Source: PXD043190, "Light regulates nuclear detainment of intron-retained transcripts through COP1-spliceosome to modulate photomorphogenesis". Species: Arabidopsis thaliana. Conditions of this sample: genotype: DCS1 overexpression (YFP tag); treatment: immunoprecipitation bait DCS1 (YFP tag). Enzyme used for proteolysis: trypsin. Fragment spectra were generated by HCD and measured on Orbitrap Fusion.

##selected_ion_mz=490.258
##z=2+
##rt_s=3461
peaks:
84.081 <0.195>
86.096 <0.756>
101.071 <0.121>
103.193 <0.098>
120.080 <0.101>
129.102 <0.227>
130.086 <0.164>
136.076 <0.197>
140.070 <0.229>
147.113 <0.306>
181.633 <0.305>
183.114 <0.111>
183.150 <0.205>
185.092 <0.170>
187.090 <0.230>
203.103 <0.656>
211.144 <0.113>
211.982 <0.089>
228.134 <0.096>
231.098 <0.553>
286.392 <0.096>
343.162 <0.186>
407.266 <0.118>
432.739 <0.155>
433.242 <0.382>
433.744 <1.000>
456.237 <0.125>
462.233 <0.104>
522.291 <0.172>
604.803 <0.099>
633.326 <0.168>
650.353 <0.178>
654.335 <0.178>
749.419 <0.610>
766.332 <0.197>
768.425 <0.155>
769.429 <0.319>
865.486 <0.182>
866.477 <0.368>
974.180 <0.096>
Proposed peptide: TEVQDFIK [0.99]
Mods: none; Chemical formula: C44H70N10O15; Calculated mass: 978.5022 Da; Bond coverage: 5 of 7; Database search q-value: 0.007
Labelled peaks: 84.08 imm K-NH3 | 86.10 imm L/I | 101.07 imm Q | 120.08 imm F | 129.10 y1-H2O+ | 130.09 y1-NH3+ | 147.11 y1+ | 203.10 a2+ | 231.10 b2+ | 343.16 internal VQD | 407.27 y3+ | 522.29 y4+ | 633.33 y5-NH3+ | 650.35 y5+ | 749.42 y6+